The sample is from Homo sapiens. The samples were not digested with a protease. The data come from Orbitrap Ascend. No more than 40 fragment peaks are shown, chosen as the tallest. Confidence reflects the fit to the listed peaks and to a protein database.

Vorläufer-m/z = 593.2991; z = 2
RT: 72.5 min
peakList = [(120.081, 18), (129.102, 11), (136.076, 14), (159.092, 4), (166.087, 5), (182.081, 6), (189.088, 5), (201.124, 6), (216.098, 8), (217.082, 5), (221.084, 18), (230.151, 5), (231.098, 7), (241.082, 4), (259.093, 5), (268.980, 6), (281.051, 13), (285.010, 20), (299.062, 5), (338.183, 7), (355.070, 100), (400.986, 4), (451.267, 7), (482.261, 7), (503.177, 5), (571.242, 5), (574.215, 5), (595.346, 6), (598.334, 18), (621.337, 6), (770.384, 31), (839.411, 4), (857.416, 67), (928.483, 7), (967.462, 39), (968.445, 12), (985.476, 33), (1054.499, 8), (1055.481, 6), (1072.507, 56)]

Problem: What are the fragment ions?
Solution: 857.416 y7 | 1072.507 y9 | 967.462 y8-H2O | 985.476 y8 | 770.384 y6 | 598.334 y4 | 120.081 immonium F | 136.076 immonium Y | 968.445 y8-NH3 | 216.098 SQ internal | 1054.499 y9-H2O | 451.267 y3 | 338.183 y2 | 1055.481 y9-NH3 | 201.124 b2 | 182.081 y1 | 571.242 b6-NH3 | 839.411 y7-H2O

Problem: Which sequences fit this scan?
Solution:
- ISQSGDFLRY, 99%

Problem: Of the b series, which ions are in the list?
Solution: b2.

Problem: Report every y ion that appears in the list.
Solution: y1, y2, y3, y4, y6, y7, y8 and y9.

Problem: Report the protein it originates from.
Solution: Peptidyl-prolyl cis-trans isomerase FKBP9 (FKBP9, O95302), residues 274 to 283.